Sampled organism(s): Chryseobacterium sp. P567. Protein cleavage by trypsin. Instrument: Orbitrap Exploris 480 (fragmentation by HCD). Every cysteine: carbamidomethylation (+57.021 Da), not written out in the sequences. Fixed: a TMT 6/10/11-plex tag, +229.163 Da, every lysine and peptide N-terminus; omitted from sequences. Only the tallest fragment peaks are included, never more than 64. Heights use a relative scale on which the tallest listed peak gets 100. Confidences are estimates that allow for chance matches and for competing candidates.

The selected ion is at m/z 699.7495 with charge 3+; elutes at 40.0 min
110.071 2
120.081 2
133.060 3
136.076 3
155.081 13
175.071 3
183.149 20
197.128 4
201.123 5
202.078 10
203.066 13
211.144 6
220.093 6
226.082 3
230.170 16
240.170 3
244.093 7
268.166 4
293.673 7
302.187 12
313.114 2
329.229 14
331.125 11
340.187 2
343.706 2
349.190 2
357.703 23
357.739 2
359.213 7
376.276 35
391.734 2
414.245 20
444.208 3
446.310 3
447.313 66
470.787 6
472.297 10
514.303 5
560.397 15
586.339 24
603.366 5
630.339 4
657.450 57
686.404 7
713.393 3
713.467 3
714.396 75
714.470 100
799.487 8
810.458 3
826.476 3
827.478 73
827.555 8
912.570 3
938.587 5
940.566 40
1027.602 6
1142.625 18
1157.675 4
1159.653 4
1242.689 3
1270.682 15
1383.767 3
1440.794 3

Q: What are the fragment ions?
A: y1 +K 376.276 | y2 +A 447.313 | y3 +I 560.397 | y4 +P 657.450 | y4(2+) 329.229 | y5 +G 714.470 | y5(2+) 357.739 | y6 +I 827.555 | y9 +SDQ 1157.675 | b1 +E 359.213 | b2 +I 472.297 | b3 +N 586.339 | b4 +Q 714.396 | b5 +L 827.478 | b6 +I 940.566 | b7 +S 1027.602 | b8 +D 1142.625 | b9 +Q 1270.682 | b10 +I 1383.767 | b11 +G 1440.794 | y7-NH3 938.587 | b5-NH3 810.458 | a4 686.404 | a5 799.487 | a6 912.570 | a9 1242.689 | internal-GP 155.081 | internal-SD-CO 175.071 | internal-PI-CO 183.149 | internal-IS 201.123 | internal-SD 203.066 | internal-PI 211.144 | internal-DQ 244.093 | internal-IGP 268.166 | internal-SDQ-H2O 313.114 | internal-SDQ 331.125 | internal-ISDQ 444.208 | whole tag 230.170

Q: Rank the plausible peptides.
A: EINQLISDQIGPIAK
Estimated confidence: 99%

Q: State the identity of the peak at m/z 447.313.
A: m/z 447.313 is assigned as y2, that is, the last 2 residues (AK), charge 1+.

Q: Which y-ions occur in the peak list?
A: y1, y2, y3, y4, y5, y6 and y9.

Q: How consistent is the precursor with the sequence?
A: Calc. m/z 699.7488, error +0.9 ppm.

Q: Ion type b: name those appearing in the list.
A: b1, b2, b3, b4, b5, b6, b7, b8, b9, b10 and b11.